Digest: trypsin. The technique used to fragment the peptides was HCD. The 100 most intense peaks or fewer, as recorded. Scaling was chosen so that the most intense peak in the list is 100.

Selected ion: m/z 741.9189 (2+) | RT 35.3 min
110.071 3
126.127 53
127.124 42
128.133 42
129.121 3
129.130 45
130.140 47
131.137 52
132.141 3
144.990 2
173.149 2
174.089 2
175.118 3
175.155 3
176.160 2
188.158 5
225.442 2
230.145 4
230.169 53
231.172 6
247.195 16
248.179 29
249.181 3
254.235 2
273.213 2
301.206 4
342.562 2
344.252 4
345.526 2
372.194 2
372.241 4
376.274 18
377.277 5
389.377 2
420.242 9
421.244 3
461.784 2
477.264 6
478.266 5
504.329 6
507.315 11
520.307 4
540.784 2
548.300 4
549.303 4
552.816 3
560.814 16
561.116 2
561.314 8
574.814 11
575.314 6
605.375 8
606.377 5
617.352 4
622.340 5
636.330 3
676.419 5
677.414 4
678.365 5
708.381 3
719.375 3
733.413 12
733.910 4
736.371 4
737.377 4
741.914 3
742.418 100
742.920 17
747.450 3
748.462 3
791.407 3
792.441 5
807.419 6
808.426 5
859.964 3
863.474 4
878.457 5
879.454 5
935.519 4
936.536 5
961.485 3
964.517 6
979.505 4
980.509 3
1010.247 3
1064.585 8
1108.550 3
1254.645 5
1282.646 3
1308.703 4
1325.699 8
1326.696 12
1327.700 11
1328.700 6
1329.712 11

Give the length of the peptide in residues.
It has 10 residues.

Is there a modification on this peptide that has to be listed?
Yes. Present: a TMT 6/10/11-plex tag on the N-terminus, oxidation to kynurenine on W1 and a TMT 6/10/11-plex tag on K10.

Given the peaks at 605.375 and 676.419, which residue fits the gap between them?
The residue mass of alanine (A) is 71.037, which matches the gap of 71.044.

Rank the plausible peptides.
(tmt)-W(kyn)GASTAATQK(tmt), fairly high, 90%

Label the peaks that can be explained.
126.127 reporter ion; 127.124 reporter ion; 128.133 reporter ion; 129.130 reporter ion; 130.140 reporter ion; 131.137 reporter ion; 132.141 reporter ion isotope; 230.169 intact tag; 231.172 intact tag isotope; 376.274 y1; 377.277 y1 isotope; 420.242 b1; 421.244 b1 isotope; 477.264 b2; 504.329 y2; 520.307 a3; 548.300 b3; 605.375 y3; 606.377 y3 isotope; 676.419 y4; 708.381 a5; 733.413 parent-NH3 2+; 733.910 parent-NH3 2+ isotope; 736.371 b5; 737.377 b5 isotope; 741.914 parent 2+; 747.450 y5; 807.419 b6; 808.426 b6 isotope; 878.457 b7; 879.454 b7 isotope; 935.519 y7; 961.485 b8-H2O; 979.505 b8; 980.509 b8 isotope

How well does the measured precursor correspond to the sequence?
The calculated m/z is 741.9195, so the error is -0.8 ppm.

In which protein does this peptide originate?
Apoptotic chromatin condensation inducer in the nucleus (Acin1, Q9JIX8, Mus musculus), residues 851 to 860.

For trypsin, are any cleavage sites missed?
No missed cleavages.

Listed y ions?
y1, y2, y3, y4, y5 and y7.